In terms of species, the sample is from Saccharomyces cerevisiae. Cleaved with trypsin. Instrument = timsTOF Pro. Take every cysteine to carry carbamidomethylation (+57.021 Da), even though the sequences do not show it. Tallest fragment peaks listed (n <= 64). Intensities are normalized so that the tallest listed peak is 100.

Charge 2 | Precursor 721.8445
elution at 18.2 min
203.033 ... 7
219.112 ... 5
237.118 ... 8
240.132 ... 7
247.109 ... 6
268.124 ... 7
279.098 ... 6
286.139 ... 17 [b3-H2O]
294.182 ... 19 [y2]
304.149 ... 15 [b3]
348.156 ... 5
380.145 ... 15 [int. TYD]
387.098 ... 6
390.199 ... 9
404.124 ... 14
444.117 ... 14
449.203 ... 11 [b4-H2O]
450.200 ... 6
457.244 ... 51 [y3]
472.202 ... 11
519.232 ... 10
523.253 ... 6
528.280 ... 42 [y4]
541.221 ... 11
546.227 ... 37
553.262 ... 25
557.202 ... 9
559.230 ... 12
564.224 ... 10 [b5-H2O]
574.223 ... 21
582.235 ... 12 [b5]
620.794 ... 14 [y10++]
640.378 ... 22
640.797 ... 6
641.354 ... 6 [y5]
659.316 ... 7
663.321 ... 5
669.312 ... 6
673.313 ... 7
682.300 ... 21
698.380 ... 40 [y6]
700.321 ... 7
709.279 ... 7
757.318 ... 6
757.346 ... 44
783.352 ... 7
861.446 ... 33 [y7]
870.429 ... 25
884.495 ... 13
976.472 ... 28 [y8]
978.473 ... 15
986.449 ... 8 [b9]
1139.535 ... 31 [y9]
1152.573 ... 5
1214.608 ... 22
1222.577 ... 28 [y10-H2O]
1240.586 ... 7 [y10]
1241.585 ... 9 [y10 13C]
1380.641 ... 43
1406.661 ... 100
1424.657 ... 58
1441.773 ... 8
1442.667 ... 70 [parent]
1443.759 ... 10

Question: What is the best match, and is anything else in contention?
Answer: TTTYDYGIAYFK (0.99)
Apparently also in the isolation window: CNEGILGFYQDK, charge 2, m/z 722.33; its peaks: y3 390.199, b3 404.124, y4 553.262, b5 574.223, y6 757.346, y7 870.429